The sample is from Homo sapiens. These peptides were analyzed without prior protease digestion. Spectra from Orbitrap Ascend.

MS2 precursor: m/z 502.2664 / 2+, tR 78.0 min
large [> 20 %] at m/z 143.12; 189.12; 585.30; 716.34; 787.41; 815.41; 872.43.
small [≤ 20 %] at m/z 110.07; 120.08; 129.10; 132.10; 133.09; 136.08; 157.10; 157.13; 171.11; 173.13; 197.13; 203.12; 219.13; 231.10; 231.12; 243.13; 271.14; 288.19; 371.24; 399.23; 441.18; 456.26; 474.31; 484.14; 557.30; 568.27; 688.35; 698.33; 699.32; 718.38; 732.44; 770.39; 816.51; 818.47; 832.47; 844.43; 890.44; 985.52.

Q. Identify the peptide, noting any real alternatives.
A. REIGEMVGL [0.99]

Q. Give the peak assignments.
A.
| m/z | ion |
|---|---|
| 129.10 | int(VG-CO) |
| 132.10 | y1 |
| 157.10 | int(VG) |
| 171.11 | y2-H2O |
| 189.12 | y2 |
| 203.12 | int(MV-CO) |
| 231.12 | int(MV) |
| 243.13 | int(EI) |
| 288.19 | y3 |
| 371.24 | a3 |
| 399.23 | b3 |
| 456.26 | b4 |
| 557.30 | a5 |
| 568.27 | b5-NH3 |
| 585.30 | b5 |
| 688.35 | a6 |
| 698.33 | b6-H2O |
| 716.34 | b6 |
| 718.38 | y7 |
| 787.41 | a7 |
| 815.41 | b7 |
| 844.43 | a8 |
| 872.43 | b8 |

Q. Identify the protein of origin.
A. Unconventional myosin-Ia (MYO1A, Q9UBC5), residues 300 to 308.